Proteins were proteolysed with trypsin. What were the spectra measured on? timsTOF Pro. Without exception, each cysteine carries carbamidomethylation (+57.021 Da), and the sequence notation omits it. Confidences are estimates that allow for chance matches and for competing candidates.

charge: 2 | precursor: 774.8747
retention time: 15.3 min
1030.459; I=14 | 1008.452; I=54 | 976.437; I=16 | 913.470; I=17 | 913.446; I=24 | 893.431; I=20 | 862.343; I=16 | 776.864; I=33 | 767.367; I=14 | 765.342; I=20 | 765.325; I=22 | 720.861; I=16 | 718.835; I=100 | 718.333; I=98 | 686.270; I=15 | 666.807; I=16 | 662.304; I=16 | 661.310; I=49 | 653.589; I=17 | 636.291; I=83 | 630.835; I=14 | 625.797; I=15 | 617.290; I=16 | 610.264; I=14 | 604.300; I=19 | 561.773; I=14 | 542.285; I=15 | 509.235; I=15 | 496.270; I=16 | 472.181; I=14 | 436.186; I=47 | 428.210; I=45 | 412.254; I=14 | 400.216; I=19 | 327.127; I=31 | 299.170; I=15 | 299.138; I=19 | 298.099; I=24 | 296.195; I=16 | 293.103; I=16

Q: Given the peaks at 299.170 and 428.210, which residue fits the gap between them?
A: The gap equals 129.040 and corresponds to glutamate (E), which has a residue mass of 129.043.

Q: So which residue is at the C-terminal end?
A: Lysine, i.e. K.

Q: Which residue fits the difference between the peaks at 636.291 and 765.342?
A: Difference 129.051, in line with glutamate (E) (residue mass 129.043).

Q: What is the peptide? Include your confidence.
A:
1) INAEIDKESLCEK	secure, 99%

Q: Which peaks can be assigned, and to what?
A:
m/z 436.186: y3
m/z 636.291: y5
m/z 765.342: y6
m/z 893.431: y7
m/z 1008.452: y8
m/z 625.797: y10^2+
m/z 661.310: y11^2+
m/z 718.333: y12^2+
m/z 299.170: b3
m/z 428.210: b4
m/z 913.470: b8
m/z 617.290: y10-NH3^2+
m/z 400.216: a4
m/z 718.835: y12^2+ isotope